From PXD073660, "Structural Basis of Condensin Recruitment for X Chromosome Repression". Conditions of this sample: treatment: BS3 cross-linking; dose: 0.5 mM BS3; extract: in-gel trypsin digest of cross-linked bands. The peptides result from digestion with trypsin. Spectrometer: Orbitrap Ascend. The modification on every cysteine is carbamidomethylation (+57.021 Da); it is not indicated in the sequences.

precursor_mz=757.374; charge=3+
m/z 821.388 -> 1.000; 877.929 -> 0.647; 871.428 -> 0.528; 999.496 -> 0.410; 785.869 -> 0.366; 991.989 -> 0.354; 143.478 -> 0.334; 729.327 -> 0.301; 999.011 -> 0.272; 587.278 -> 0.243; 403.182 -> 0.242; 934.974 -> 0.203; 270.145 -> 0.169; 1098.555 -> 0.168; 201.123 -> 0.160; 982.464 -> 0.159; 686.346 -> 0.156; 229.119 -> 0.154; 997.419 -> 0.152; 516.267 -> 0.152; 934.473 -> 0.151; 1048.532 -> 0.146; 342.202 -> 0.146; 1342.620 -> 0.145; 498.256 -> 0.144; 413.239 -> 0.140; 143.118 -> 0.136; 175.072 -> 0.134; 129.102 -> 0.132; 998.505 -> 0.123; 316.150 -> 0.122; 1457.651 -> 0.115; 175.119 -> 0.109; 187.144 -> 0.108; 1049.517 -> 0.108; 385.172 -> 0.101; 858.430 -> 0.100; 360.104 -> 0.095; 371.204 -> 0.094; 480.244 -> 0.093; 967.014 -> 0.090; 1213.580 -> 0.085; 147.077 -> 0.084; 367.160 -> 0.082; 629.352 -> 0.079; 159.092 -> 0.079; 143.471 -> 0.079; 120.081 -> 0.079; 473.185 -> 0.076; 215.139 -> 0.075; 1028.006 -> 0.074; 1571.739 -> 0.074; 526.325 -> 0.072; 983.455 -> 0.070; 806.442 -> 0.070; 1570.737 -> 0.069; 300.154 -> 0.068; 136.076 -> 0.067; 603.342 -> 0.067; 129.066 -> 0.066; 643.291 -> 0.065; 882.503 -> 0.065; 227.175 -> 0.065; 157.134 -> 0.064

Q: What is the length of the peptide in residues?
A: It has 21 residues.

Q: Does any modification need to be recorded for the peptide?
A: No reportable modification.

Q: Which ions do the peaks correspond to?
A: {"y_1-H2O": 129.102, "a_2": 147.077, "b_2": 175.072, "int SI": 201.123, "int LL": 227.175, "int ID": 229.119, "b_3-H2O": 270.145, "int ALD": 300.154, "int SID": 316.150, "int IDL": 342.202, "int DED": 360.104, "y_3": 371.204, "b_4-H2O": 385.172, "b_4": 403.182, "int DLLA": 413.239, "int LDED": 473.185, "b_5-H2O": 498.256, "b_5": 516.267, "y_5": 587.278, "b_6": 629.352, "y_6": 686.346, "y_13²⁺": 729.327, "y_14²⁺": 785.869, "y_15²⁺": 821.388, "y_8": 871.428, "y_16²⁺": 877.929, "y_17²⁺": 934.473, "y_17²⁺+i": 934.974, "y_9-NH3": 982.464, "y_18²⁺": 991.989, "y_19²⁺": 1048.532, "y_10": 1098.555, "y_11": 1213.580, "y_12": 1342.620, "y_13": 1457.651, "y_14": 1570.737, "y_14+i": 1571.739}

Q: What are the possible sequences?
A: {"SSIDLLALDEDVQGQVSESHK": 0.99}